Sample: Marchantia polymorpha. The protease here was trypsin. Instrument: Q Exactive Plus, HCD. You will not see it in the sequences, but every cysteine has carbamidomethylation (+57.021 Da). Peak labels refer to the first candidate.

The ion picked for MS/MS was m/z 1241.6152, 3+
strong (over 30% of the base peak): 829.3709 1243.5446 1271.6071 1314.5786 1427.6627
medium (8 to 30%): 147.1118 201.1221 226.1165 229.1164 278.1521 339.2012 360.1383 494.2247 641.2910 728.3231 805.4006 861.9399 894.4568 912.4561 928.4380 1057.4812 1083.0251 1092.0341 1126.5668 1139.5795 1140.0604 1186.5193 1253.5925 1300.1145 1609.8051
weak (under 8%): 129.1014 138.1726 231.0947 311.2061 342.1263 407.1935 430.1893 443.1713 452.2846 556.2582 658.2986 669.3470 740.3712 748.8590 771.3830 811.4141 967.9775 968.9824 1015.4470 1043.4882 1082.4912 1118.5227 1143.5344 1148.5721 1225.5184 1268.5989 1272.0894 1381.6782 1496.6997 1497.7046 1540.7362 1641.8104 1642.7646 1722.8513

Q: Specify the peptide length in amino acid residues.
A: 35 residues in total.

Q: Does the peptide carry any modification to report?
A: No, none to report.

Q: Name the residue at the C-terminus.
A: Lysine, written K.

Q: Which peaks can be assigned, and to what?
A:
147.11  y1
278.15  y2
407.19  y3
494.22  y4
641.29  y5
728.32  y6
829.37  y7
928.44  y8
1057.48  y9
1186.52  y10
1243.54  y11
1314.58  y12
1427.66  y13
1540.74  y14
229.12  b2
658.30  b7
771.38  b8
1015.45  b10
1143.53  b11
1271.61  b12
1496.70  b15
748.86  b15++
1609.81  b16
805.40  b16++
861.94  b17++
1092.03  b21++
1148.57  b22++
129.10  y1-H2O
1253.59  b12-H2O
967.98  b19-H2O++
1083.03  b21-H2O++
1140.06  b22-NH3++
201.12  a2
226.12  internal QP
231.09  internal TE
339.20  internal PGAI
342.13  internal TEE-H2O
360.14  internal TEE
452.28  internal PGAIL
1497.70  b15 13C

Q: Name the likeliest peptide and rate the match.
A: EVLGSGDLDEKQPGAILTEETLLAGEEVTSFSEMK
Estimated confidence: secure, 99%

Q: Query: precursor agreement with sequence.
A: The error is +2.8 ppm relative to the theoretical m/z of 1241.6117.

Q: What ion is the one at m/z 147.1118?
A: The signal at m/z 147.1118 is annotated y1: the last residue (K), charge 1+.

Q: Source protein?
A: Uncharacterized protein (AXG93_2381s1380, A0A176VQ56), residues 3860 to 3894.

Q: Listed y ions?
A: y1, y2, y3, y4, y5, y6, y7, y8, y9, y10, y11, y12, y13 and y14.